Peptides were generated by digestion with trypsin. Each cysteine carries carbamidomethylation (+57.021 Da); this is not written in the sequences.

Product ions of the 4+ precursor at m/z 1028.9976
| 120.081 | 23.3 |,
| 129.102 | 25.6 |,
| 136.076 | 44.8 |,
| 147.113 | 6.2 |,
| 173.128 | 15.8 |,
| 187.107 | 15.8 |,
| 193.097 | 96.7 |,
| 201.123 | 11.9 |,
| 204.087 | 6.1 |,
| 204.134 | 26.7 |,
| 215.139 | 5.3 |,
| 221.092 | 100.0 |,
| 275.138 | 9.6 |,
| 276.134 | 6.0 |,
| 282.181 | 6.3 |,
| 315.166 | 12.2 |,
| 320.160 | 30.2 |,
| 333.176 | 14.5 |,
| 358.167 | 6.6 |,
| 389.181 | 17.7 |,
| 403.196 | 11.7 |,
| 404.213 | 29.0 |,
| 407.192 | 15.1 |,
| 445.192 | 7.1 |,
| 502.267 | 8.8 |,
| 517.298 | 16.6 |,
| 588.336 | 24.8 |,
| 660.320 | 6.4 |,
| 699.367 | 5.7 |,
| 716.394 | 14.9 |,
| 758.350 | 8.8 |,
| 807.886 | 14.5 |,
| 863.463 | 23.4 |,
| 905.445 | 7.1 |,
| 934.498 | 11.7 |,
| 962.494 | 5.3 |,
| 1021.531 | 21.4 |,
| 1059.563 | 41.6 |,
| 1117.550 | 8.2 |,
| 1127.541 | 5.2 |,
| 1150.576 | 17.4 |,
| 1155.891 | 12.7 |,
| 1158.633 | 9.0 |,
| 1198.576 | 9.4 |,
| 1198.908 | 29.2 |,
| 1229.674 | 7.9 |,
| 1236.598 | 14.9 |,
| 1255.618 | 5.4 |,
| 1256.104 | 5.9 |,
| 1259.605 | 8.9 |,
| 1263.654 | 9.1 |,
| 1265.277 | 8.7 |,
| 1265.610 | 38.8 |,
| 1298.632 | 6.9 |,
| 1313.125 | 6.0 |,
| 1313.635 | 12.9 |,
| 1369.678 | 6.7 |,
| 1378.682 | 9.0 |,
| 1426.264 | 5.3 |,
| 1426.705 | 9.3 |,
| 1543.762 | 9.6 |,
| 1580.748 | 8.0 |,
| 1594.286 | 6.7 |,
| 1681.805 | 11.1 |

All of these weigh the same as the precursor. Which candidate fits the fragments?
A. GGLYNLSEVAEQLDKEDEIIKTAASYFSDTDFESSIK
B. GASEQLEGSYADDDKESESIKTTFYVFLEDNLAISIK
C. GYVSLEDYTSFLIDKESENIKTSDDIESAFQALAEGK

It's C: GYVSLEDYTSFLIDKESENIKTSDDIESAFQALAEGK.

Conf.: confident, 99%
Peak labels:
b2	221.092
a2	193.097
immonium Y	136.076
b3	320.160
y32 3+ iso1	1198.908
y4	404.213
y2	204.134
y1-H2O	129.102
y6	588.336
y8	863.463
immonium F	120.081
y10	1021.531
b4-H2O	389.181
y11	1150.576
y5	517.298
SL-CO internal	173.128
y2-NH3	187.107
b4	407.192
y7	716.394
y3	333.176
y24 2+ iso1	1313.635
y3-H2O	315.166
SL internal	201.123
y9	934.498
y16	1681.805
y32 3+	1198.576
y12	1263.654
y13	1378.682
b5-H2O	502.267
y34 3+	1265.277
y15	1580.748
SLED internal	445.192
y17 2+	905.445
y25 2+	1369.678
y1	147.113
FQ internal	276.134
y24 2+	1313.125
y7-NH3	699.367
y23 2+	1255.618